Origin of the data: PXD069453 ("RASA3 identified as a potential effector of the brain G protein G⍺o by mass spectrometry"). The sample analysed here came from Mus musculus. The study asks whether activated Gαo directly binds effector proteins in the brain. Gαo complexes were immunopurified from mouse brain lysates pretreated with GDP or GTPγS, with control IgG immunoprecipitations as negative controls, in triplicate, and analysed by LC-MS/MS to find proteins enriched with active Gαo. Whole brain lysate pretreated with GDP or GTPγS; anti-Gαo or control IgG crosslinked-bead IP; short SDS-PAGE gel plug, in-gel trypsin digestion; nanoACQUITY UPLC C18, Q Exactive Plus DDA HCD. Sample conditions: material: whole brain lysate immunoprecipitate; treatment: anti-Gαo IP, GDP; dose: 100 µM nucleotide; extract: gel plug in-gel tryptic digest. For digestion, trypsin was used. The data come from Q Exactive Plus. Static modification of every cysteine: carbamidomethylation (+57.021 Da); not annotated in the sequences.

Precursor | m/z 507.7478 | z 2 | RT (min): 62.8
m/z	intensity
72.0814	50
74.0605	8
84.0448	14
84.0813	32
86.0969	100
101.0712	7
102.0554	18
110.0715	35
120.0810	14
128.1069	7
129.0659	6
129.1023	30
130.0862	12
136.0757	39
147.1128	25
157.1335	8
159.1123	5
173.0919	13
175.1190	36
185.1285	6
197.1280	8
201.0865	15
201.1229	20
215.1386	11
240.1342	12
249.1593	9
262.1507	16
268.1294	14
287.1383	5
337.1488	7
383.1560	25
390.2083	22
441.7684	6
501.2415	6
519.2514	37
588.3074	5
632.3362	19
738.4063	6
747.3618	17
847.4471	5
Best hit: [Gln->pyro-Glu]-QGVDLEQSR [0.99]
Monoisotopic mass: 1013.4778 Da | Precursor mass error: +3.2 ppm | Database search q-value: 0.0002 | Source protein: Protein phosphatase 1 regulatory subunit 12B (Ppp1r12b, Q8BG95) | Residues: 180-188 | Taxon: Mus musculus
Fragment ions:
72.0814	50	V immonium
74.0605	8	?
84.0448	14	a1+
84.0813	32	?
86.0969	100	L/I immonium
101.0712	7	Q immonium
102.0554	18	E immonium
110.0715	35	?
120.0810	14	?
128.1069	7	?
129.0659	6	?
129.1023	30	?
130.0862	12	?
136.0757	39	?
147.1128	25	?
157.1335	8	?
159.1123	5	?
173.0919	13	?
175.1190	36	y1+
185.1285	6	?
197.1280	8	?
201.0865	15	?
201.1229	20	?
215.1386	11	?
240.1342	12	a3+
249.1593	9	?
262.1507	16	y2+
268.1294	14	b3+
287.1383	5	?
337.1488	7	?
383.1560	25	b4+
390.2083	22	y3+
441.7684	6	?
501.2415	6	y4-H2O+
519.2514	37	y4+
588.3074	5	?
632.3362	19	y5+
738.4063	6	?
747.3618	17	y6+
847.4471	5	?